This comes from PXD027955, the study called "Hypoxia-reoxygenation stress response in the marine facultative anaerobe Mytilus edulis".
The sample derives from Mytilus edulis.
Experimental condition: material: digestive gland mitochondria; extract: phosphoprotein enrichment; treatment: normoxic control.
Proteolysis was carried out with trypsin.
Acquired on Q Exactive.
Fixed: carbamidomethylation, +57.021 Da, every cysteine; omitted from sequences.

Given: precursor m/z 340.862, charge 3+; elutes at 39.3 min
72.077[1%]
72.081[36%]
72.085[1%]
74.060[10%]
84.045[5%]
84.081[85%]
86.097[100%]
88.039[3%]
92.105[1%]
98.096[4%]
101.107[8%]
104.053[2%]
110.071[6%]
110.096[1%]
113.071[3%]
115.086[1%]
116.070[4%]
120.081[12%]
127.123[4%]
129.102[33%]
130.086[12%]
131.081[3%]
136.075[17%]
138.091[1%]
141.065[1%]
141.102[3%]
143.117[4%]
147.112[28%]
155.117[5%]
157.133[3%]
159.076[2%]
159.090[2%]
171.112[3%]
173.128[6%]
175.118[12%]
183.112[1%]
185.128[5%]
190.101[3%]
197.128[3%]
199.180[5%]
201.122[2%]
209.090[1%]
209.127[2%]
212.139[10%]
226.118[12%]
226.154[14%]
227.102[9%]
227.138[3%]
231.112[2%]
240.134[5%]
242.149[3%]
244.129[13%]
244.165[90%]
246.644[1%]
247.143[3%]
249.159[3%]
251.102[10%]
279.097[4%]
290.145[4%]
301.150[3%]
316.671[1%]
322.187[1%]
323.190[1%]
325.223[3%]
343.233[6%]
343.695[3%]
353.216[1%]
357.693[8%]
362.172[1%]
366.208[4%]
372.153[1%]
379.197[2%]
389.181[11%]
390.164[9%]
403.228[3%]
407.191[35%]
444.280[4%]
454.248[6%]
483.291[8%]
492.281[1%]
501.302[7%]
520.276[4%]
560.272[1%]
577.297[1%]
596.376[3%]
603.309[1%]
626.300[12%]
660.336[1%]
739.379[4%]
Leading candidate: KDYLGTVPK
Certainty: 0.99
Modified residues: none | Theoretical neutral mass: 1019.5651 Da | Explained intensity: 79% | Bonds covered: 7 of 8 | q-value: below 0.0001 | Protein's organism: Mytilus edulis | Measured neutral mass: 1019.564 Da
Assignments:
147.11: y1
74.06: y1++
244.17: y2
343.23: y3
444.28: y4
501.30: y5
244.13: b2
407.19: b3
520.28: b4
577.30: b5
129.10: y1-H2O
130.09: y1-NH3
226.15: y2-H2O
227.14: y2-NH3
325.22: y3-H2O
483.29: y5-H2O
242.15: y5-H2O++
596.38: y6-H2O
226.12: b2-H2O
227.10: b2-NH3
389.18: b3-H2O
390.16: b3-NH3
560.27: b5-NH3
660.34: b6-H2O
101.11: a1
379.20: a3
492.28: a4
131.08: GT-CO internal
141.07: GT-H2O internal
143.12: LG-CO internal
159.08: GT internal
171.11: LG internal
173.13: TV-CO internal
183.11: TV-H2O internal
197.13: VP internal
201.12: TV internal
251.10: DY-CO internal
279.10: DY internal
72.08: Imm-V
84.08: Imm-K-NH3
86.10: Imm-L/I
88.04: Imm-D
136.08: Imm-Y